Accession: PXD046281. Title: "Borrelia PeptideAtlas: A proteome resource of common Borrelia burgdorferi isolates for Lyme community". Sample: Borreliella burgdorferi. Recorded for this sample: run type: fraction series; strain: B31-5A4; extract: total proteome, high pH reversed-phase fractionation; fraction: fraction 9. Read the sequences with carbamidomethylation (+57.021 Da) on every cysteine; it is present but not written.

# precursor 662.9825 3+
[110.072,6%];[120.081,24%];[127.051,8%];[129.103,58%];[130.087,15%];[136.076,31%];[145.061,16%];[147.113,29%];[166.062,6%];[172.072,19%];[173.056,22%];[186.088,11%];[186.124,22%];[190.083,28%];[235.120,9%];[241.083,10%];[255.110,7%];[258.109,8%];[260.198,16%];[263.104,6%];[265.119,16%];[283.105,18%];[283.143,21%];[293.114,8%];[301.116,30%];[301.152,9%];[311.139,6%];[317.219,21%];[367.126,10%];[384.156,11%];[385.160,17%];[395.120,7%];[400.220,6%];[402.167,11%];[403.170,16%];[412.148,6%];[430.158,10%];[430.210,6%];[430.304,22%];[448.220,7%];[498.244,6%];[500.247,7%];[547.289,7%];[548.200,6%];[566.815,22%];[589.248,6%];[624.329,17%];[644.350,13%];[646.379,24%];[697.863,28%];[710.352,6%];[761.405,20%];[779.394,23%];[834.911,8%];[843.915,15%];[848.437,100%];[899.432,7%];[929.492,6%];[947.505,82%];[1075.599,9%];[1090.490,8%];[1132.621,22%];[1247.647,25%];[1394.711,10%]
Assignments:
* 120.081 = immonium F
* 129.103 = y1-H2O
* 130.087 = y1-NH3
* 136.076 = immonium Y
* 145.061 = a2
* 147.113 = y1
* 173.056 = b2
* 186.088 = int(GQ)
* 186.124 = int(GK)
* 258.109 = int(QE)
* 260.198 = y2
* 263.104 = int(FD)
* 265.119 = int(EY-CO)
* 283.105 = b3-H2O
* 283.143 = int(YF-CO)
* 293.114 = int(EY)
* 301.116 = b3
* 301.152 = int(DGK)
* 311.139 = int(YF)
* 317.219 = y3
* 400.220 = int(DGKV)
* 402.167 = a4
* 412.148 = b4-H2O
* 430.158 = b4
* 430.304 = y4
* 448.220 = int(FDGK)
* 566.815 = y11^2+
* 624.329 = y12^2+
* 646.379 = y6
* 697.863 = y13^2+
* 761.405 = y7
* 779.394 = y14^2+
* 834.911 = y15-H2O^2+
* 843.915 = y15^2+
* 848.437 = y8
* 899.432 = y16-NH3^2+
* 929.492 = y9-H2O
* 947.505 = y9
* 1075.599 = y10
* 1132.621 = y11
* 1247.647 = y12
* 1394.711 = y13
Assignment: N[+0.9840]GQEYFDGKVSDSELGIK
Confidence: 95%
Share of listed intensity explained: 80%
Bonds covered: 15 of 17
Precursor neutral mass: 1985.926 Da